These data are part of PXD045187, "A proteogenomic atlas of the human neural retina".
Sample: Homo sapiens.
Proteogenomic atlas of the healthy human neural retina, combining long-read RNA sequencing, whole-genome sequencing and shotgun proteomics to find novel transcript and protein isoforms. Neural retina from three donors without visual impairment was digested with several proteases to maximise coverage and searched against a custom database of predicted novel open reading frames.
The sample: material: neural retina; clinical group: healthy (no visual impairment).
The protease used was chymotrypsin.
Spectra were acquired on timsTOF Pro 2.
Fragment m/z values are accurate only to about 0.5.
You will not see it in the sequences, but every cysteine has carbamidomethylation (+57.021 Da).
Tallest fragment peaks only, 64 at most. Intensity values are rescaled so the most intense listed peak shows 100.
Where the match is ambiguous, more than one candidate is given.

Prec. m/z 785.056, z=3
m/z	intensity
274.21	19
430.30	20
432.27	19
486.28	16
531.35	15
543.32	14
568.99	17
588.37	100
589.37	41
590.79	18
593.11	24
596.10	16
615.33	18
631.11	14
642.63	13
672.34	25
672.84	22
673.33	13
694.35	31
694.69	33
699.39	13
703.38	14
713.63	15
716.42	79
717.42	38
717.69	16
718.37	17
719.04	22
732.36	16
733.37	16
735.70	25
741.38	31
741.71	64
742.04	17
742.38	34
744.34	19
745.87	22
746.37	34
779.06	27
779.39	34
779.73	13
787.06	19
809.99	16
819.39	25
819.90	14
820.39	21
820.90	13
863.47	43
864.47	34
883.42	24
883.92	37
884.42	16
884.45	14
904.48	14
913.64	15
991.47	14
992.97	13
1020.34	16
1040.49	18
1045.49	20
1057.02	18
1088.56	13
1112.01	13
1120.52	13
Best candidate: LQKPSQGMTAADDFFQGTRAAL (confident)
PTMs: none; Chemical formula: C102H161N29O33S; Calculated mass: 2352.1532 Da; Backbone bonds with an ion: 10 of 21; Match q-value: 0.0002; Source protein: Dihydropyrimidinase-related protein 1 (CRMP1, Q14194); Location: 76-97; Precursor neutral mass: 2352.146 Da; Order not shown by the fragments: Q2-M8, A10-D13, A20-L22
Peak assignments: 588.37 [y6] | 716.42 [y7] | 863.47 [y8] | 589.37 [y6 iso1] | 717.42 [y7 iso1] | 742.38 [y14^2+] | 779.39 [precursor-18^3+] | 694.35 [b19^3+] | 672.34 [b13^2+] | 819.39 [b15^2+] | 883.42 [b16^2+] | 745.87 [b14^2+] | 430.30 [y4] | 274.21 [y3] | 1040.49 [b19^2+] | 486.28 [b9^2+] | 531.35 [y5] | 1120.52 [y21^2+]